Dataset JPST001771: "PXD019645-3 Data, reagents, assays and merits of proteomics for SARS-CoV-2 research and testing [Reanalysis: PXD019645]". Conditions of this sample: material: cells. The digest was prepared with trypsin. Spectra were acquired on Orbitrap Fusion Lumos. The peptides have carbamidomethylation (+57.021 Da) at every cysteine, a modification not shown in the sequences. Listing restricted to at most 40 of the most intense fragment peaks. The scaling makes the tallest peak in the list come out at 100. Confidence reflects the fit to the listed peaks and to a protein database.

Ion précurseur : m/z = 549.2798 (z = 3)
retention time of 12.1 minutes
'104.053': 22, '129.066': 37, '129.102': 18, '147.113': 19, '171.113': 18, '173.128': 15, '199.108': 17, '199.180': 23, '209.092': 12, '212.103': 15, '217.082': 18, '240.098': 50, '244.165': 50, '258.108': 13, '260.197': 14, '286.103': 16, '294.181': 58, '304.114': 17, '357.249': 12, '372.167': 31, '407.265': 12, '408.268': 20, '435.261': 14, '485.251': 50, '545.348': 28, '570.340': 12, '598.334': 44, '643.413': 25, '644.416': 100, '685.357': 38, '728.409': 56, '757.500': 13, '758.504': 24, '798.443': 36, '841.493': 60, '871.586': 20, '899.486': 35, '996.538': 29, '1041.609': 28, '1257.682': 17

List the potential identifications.
EQMSESILSFHIPK
Confidence in the match: 99%

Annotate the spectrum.
y1 +K 147.113; y2 +P 244.165; y3 +I 357.249; y6 +SFH 728.409; y7 +L 841.493; y9 +SI 1041.609; y11 +SE 1257.682; b2 +EQ 258.108; y1-H2O 129.102; b2-H2O 240.098; int SES-H2O 286.103; int SES 304.114; int SFH 372.167; int LSFH 485.251; immonium M 104.053

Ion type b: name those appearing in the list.
b2.

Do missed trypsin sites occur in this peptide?
Missed cleavages: none.